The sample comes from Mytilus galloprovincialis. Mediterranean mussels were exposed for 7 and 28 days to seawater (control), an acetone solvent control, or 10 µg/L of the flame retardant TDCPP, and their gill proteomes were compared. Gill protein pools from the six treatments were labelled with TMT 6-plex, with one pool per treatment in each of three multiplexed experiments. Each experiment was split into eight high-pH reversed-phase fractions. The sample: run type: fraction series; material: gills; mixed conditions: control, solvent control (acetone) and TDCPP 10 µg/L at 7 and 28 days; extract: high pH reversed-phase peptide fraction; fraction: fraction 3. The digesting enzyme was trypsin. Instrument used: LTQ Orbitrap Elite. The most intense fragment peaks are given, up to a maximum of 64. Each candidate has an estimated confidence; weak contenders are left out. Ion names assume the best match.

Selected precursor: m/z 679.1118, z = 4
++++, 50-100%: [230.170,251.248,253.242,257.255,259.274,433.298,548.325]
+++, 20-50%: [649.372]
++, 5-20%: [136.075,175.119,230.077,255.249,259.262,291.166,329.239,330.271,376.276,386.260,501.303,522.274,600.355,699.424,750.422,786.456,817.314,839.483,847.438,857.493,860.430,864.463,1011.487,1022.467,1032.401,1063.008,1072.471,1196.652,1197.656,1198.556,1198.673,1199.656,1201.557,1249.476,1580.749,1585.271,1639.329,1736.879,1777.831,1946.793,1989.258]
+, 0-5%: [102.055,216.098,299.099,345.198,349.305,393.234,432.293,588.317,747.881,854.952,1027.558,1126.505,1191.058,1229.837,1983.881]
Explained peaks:
m/z 102.055: E immonium
m/z 136.075: Y immonium
m/z 230.170: cleaved tag
m/z 376.276: y1
m/z 393.234: b1
m/z 433.298: y2
m/z 522.274: b2
m/z 548.325: y3
m/z 588.317: internal-DDK[TMT6plex]
m/z 649.372: y4
m/z 747.881: b8^2
m/z 750.422: y5
m/z 847.438: y6-NH3
m/z 860.430: b10-NH3^2
m/z 864.463: y6
m/z 1022.467: b6
m/z 1736.879: b10
Best match: [TMT6plex]-YENRDDK[TMT6plex]DLEINTTN[Deamidated]GK[TMT6plex]
Confidence: 0.99
Alternatives: none
Mods: a TMT 6/10/11-plex tag on the N-terminus, a TMT 6/10/11-plex tag on K7, deamidation on N15 and a TMT 6/10/11-plex tag on K17; Calculated mass: 2712.4175 Da; Error: +0.2 ppm; Matched intensity: 37%; Bond coverage: 11 of 16; Residues the ladder does not order: N3-D6, K7-D8, L9-E10